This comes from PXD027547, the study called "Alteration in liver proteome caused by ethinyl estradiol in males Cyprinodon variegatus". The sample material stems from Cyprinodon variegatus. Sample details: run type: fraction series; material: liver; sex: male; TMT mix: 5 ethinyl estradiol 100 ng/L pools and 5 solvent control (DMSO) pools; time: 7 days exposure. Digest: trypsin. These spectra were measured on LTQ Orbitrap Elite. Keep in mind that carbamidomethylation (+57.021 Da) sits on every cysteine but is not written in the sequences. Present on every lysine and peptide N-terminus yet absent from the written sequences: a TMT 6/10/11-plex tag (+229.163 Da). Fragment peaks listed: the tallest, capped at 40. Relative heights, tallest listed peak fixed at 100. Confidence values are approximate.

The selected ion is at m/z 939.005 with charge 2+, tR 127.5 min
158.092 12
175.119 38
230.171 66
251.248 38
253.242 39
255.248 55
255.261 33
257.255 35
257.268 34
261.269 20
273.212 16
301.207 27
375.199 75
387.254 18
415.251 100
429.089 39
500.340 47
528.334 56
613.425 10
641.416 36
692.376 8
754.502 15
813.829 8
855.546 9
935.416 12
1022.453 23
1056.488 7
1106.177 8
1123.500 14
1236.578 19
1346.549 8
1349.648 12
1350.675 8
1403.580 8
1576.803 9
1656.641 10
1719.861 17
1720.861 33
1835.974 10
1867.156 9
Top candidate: ANIILTSGGSMIDAER
Chance of being right: 0.99
Modified residues: only the fixed ones | Intensity explained: 59% | Bond coverage: 9 of 15 | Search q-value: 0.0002 | Protein: Desmoplakin a (A0A3Q2DHX6) | Position in protein: 101-116 | Species: Cyprinodon variegatus | Precursor neutral mass: 1875.995 Da
Annotated peaks: 175.119 y(1) | 375.199 y(3) | 935.416 y(9) | 1022.453 y(10) | 1123.500 y(11) | 1236.578 y(12) | 1349.648 y(13) | 1576.803 y(15) | 301.207 b(1) | 415.251 b(2) | 528.334 b(3) | 641.416 b(4) | 754.502 b(5) | 855.546 b(6) | 158.092 y(1)-NH3 | 273.212 a(1) | 387.254 a(2) | 500.340 a(3) | 613.425 a(4) | 230.171 whole tag